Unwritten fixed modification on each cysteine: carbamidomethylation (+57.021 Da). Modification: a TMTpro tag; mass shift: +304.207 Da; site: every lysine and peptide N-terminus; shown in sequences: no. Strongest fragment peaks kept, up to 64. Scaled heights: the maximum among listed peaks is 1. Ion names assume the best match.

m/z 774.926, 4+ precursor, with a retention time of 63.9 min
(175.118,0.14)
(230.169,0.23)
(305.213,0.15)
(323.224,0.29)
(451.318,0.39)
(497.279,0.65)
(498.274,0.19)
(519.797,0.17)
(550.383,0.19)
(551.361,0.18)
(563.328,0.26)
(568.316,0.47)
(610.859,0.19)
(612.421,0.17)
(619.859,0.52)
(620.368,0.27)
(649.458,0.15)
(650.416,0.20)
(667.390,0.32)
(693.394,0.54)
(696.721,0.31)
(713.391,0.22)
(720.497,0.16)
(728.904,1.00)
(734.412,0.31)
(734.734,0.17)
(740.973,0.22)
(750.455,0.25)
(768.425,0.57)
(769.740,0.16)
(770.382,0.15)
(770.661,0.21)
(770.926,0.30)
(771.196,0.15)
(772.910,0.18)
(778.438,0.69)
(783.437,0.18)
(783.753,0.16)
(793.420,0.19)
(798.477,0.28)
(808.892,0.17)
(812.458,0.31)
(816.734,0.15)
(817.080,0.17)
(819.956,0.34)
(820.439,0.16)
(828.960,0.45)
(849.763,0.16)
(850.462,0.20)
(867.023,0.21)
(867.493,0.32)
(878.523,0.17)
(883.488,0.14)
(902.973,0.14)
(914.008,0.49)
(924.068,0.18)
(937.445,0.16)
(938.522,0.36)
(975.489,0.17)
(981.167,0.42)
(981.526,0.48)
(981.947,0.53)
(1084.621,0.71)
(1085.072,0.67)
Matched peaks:
y1+	451.318
y2+	550.383
y3+	649.458
y4+	720.497
y6++	612.421
y9++	740.973
y10++	798.477
y11++	867.023
b4+	713.391
b5+	812.458
b11++	808.892
b14++	937.445
precursor-NH3++++	770.661
cleaved tag	305.213
Candidate: GFGFVYFQNHDAADKAAVVK
Confidence: 99%
Formula: C126[13C]21H221N29[15N]6O37 | Explained intensity: 16% | Precursor neutral mass: 3095.675 Da

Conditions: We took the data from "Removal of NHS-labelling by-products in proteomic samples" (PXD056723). Species in the dataset: Homo sapiens and Bos taurus. The proteins underwent trypsin digestion. Spectra were acquired by HCD fragmentation; the instrument was Orbitrap Ascend.